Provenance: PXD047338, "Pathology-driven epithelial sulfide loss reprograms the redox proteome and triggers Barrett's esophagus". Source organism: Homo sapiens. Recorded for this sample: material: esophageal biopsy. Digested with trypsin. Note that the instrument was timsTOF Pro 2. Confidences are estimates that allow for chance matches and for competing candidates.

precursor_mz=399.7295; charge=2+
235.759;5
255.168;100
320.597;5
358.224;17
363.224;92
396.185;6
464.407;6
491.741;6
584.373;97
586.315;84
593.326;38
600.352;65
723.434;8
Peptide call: VDRGPVR
Probability correct: 0.60
Measured neutral mass: 797.444 Da
What each peak is:
| m/z | ion |
|---|---|
| 584.373 | y5 |